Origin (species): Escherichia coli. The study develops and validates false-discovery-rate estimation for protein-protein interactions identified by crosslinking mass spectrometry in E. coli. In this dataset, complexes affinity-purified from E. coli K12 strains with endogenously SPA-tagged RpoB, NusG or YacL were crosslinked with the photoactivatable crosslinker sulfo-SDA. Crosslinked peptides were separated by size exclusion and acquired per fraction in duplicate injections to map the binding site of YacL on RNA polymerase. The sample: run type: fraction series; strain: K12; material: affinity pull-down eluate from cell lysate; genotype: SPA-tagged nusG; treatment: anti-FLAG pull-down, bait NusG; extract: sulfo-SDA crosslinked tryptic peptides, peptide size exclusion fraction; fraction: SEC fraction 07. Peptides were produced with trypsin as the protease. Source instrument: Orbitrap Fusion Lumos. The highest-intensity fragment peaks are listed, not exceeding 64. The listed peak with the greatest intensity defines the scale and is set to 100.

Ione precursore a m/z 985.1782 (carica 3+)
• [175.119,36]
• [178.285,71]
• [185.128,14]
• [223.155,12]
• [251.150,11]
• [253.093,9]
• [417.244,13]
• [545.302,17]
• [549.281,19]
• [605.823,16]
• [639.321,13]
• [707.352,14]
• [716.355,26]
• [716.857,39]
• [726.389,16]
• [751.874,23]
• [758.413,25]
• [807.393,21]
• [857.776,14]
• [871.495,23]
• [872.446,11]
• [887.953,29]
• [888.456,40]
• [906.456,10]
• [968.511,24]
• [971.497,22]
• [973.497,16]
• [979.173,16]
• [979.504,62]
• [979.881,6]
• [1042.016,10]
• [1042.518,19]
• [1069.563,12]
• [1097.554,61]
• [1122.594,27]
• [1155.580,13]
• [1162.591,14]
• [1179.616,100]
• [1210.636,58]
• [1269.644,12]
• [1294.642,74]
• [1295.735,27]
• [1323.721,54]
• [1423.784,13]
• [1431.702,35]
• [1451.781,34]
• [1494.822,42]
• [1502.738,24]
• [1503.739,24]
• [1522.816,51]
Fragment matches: 175.119 is y1, 417.244 is y3, 545.302 is y4, 758.413 is y6, 871.495 is y7, 1122.594 is y9, 1179.616 is y10, 1294.642 is y11, 1431.702 is y12, 716.355 is y12^2, 1502.738 is y13, 751.874 is y13^2, 872.446 is y15^2, 185.128 is b2, 726.389 is b7, 968.511 is b9, 1097.554 is b10, 549.281 is b10^2, 1210.636 is b11, 605.823 is b11^2, 1323.721 is b12, 1451.781 is b13, 1522.816 is b14, 887.953 is b16^2, 1042.016 is b19^2, 1155.580 is b21^2, 1162.591 is y10-17, 707.352 is y12-18^2, 807.393 is y14-17^2, 1069.563 is a10, 1295.735 is a12, 1423.784 is a13, 1494.822 is a14, 979.173 is prec-18^3, 979.504 is prec-17^3, 253.093 is HD internal, 716.857 is y12^2 iso1, 888.456 is b16^2 iso1, 1042.518 is b19^2 iso1, 1503.739 is y13 iso1
Proposed peptide: LAAEQGRLEEIIQAHDGHNLNVQLER - 99%
Formula: C125H205N41O42; Calculated monoisotopic mass: 2952.5166 Da; Precursor error: -1.3 ppm; Share of listed intensity explained: 86%; Bond coverage: 17 of 25; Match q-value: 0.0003; Source protein: Energy-dependent translational throttle protein EttA (ettA, P0A9W4); Taxon: Escherichia coli; Measured neutral mass: 2952.513 Da; Order not shown by the fragments: L1-A2, A3-R7, L8-E9, H18-N19, L24-E25